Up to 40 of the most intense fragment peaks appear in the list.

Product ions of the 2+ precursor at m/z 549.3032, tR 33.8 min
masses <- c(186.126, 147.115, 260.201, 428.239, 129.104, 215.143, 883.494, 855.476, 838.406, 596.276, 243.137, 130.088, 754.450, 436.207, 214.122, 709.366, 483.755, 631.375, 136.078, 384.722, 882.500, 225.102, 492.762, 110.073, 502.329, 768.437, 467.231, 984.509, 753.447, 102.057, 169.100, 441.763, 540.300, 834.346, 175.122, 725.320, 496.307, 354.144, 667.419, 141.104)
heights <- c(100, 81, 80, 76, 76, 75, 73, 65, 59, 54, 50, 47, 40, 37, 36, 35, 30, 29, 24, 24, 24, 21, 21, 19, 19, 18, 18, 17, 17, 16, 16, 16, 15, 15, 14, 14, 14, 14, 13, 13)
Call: LESHELEIK (high)
Modified residues: none | Error: +14.0 ppm | Bonds covered: 8 of 8 | Order not fixed by the main ion series: none
What each peak is: 147.12 [y1] | 260.20 [y2] | 502.33 [y4] | 631.38 [y5] | 768.44 [y6] | 384.72 [y6 2+] | 855.48 [y7] | 428.24 [y7 2+] | 984.51 [y8] | 492.76 [y8 2+] | 243.14 [b2] | 467.23 [b4] | 596.28 [b5] | 709.37 [b6] | 838.41 [b7] | 129.10 [y1-H2O] | 130.09 [y1-NH3] | 483.76 [y8-H2O 2+] | 215.14 [a2] | 540.30 [parent-H2O 2+] | 225.10 [internal-SH] | 354.14 [internal-ESH] | 102.06 [Imm-E] | 110.07 [Imm-H]

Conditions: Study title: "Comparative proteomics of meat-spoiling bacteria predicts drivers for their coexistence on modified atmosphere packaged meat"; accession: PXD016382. Recorded for this sample: material: bacterial cells; medium: meat simulation medium; time: exponential growth phase. Digest: trypsin. The measurements used Q Exactive HF-X as the mass spectrometer and HCD for fragmentation.